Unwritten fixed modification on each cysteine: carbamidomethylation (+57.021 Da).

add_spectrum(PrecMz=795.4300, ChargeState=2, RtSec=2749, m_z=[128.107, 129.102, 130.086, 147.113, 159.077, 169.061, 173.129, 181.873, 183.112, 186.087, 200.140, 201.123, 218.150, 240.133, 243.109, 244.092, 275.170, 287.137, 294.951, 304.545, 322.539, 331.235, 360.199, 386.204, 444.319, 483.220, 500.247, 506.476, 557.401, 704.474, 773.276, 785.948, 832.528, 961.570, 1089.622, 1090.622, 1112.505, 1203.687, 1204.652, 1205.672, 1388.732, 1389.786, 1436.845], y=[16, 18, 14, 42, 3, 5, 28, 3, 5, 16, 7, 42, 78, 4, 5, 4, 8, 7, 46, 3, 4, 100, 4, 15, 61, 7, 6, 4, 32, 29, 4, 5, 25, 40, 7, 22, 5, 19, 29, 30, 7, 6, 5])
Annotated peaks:
331.235 → y3
218.150 → y2
444.319 → y4
147.113 → y1
201.123 → b2
961.570 → y8
557.401 → y5
704.474 → y6
1204.652 → y10
173.129 → a2
832.528 → y7
1090.622 → y9
129.102 → y1-H2O
186.087 → int. GQ
386.204 → b4
130.086 → y1-NH3
483.220 → b5-NH3
200.140 → y2-H2O
287.137 → int. TGQ
500.247 → b5
243.109 → int. QN
183.112 → b2-H2O
244.092 → int. NQ(deam)
240.133 → b3-H2O
159.077 → int. TG
Potential peptides: {"VTGQNQ(deam)EQFLLLAK": "strong"}
Mods: deamidation on Q6 | Monoisotopic mass: 1588.8461 Da | Backbone bonds with an ion: 11 of 13 | Protein: COP9 signalosome complex subunit 7a (COPS7A, Q9UBW8) | Location: 7-20 | Organism: Homo sapiens | Order not shown by the fragments: V1-T2, G3-Q4

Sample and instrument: Source species: Homo sapiens. Proteins were digested with trypsin. Peptides were fragmented with HCD.